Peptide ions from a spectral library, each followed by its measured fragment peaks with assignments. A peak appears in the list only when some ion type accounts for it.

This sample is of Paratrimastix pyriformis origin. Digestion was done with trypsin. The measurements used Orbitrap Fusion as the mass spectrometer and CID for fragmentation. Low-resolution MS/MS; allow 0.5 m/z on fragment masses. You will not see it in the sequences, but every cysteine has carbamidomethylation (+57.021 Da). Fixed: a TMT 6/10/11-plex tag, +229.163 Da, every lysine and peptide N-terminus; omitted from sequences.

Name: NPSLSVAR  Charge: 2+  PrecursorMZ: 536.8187
- 729.40 | 999 (y7);
- 528.08 | 566 (p-H2O++);
- 344.20 | 560 (b1);
- 898.55 | 293 (b7);
- 827.54 | 217 (b6);
- 316.30 | 171 (a1);
- 728.32 | 156 (b5);
- 710.43 | 130 (b5-H2O);
- 175.28 | 124 (y1);
- 641.38 | 122 (b4);
- 809.53 | 98 (b6-H2O);
- 632.39 | 44 (y6);
- 510.26 | 36 (b3-H2O);
- 432.30 | 33 (y4);
- 545.41 | 26 (y5);
- 799.46 | 24 (a6);
- 158.07 | 22 (y1-NH3);
- 441.19 | 21 (b2);
- 899.70 | 17 (b7 13C)
How sure: confident

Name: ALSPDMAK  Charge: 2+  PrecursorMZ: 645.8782
- 578.34 | 999 (y3);
- 790.42 | 887 (y5);
- 713.41 | 823 (b5);
- 501.34 | 692 (b3);
- 877.52 | 532 (y6);
- 414.34 | 430 (b2);
- 990.68 | 332 (y7);
- 301.30 | 324 (b1);
- 636.88 | 303 (p-H2O++);
- 376.33 | 179 (y1);
- 915.53 | 131 (b7);
- 273.31 | 126 (a1);
- 447.34 | 123 (y2);
- 473.41 | 113 (a3);
- 844.50 | 89 (b6);
- 386.38 | 87 (a2);
- 791.48 | 51 (y5 13C);
- 714.53 | 48 (b5 13C);
- 483.31 | 40 (b3-H2O);
- 859.51 | 31 (y6-H2O);
- 676.43 | 25 (y4-NH3);
- 845.64 | 23 (b6 13C);
- 415.32 | 22 (b2 13C);
- 502.32 | 21 (b3 13C)
How sure: confident

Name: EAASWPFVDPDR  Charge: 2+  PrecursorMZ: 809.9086
- 387.24 | 999 (y3);
- 1232.75 | 598 (b9);
- 388.22 | 271 (y3 13C);
- 774.39 | 245 (b5);
- 588.32 | 160 (b4);
- 1118.70 | 140 (y9);
- 501.35 | 122 (b3);
- 845.45 | 110 (y7);
- 756.41 | 99 (b5-H2O);
- 746.39 | 92 (a5);
- 1119.75 | 83 (y9 13C);
- 359.27 | 77 (b1);
- 430.34 | 73 (b2);
- 589.29 | 64 (b4 13C);
- 502.26 | 48 (y4);
- 1117.67 | 48 (b8);
- 331.33 | 44 (a1);
- 370.16 | 40 (y3-NH3);
- 1031.57 | 37 (y8);
- 570.28 | 34 (b4-H2O);
- 1444.84 | 33 (b11);
- 1260.76 | 33 (y11);
- 1018.54 | 26 (b7);
- 431.28 | 19 (b2 13C);
- 360.24 | 17 (b1 13C);
- 571.37 | 17 (b4-H2O 13C)
How sure: confident

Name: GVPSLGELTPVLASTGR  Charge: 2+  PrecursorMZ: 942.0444
- 1498.05 | 999 (y15);
- 386.26 | 318 (b2);
- 1200.68 | 197 (y12);
- 1083.69 | 196 (b9);
- 358.28 | 194 (a2);
- 800.53 | 149 (y8);
- 869.56 | 143 (b7);
- 287.30 | 135 (b1);
- 1014.68 | 124 (y10);
- 933.09 | 112 (p-H2O++);
- 901.59 | 109 (y9);
- 570.29 | 75 (b4);
- 1392.94 | 64 (b12);
- 982.53 | 62 (b8);
- 683.35 | 53 (b5);
- 1313.92 | 51 (y13);
- 1143.74 | 48 (y11);
- 783.48 | 46 (y8-NH3);
- 740.54 | 43 (b6);
- 1463.84 | 42 (b13);
- 1400.69 | 36 (y14);
- 604.50 | 32 (y6);
- 883.49 | 28 (y9-H2O)
How sure: confident